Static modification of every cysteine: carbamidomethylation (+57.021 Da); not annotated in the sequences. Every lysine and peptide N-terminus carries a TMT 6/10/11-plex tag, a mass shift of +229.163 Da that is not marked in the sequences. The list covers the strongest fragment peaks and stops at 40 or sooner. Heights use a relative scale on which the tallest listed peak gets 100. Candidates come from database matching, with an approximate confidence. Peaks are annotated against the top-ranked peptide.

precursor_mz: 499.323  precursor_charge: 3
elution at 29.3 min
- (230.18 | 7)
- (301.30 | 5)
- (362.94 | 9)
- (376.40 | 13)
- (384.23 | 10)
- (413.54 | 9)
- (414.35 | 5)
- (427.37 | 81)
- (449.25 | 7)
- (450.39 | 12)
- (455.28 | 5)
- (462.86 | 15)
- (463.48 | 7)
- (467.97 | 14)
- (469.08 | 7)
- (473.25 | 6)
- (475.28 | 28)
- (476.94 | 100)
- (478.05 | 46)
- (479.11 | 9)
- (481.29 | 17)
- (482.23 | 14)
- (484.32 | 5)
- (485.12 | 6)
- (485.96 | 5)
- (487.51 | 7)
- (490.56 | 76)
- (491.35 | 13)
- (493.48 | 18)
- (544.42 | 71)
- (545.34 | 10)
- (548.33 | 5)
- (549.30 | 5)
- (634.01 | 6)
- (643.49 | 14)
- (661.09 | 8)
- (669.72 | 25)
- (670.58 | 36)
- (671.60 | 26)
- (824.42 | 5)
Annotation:
376.40 y1 +K
544.42 y3 +PA
643.49 y4 +V
455.28 y6 2+ +HE
362.94 b2 2+ +KH
427.37 b3 2+ +E
476.94 b4 2+ +V
467.97 b4-H2O 2+
493.48 precursor-H2O 3+
545.34 y3 isotope
Top hit: KHEVPAK, probability 99%
Explained intensity: 44%
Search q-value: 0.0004
Source protein: Prosaposin (PSAP, P07602)
Protein's organism: Homo sapiens
Residues whose order the peaks leave open: P5-A6

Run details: The sample material stems from Homo sapiens. The digestion used trypsin. Instrument and fragmentation method: Orbitrap Fusion Lumos, CID. Low-resolution MS/MS; allow 0.5 m/z on fragment masses.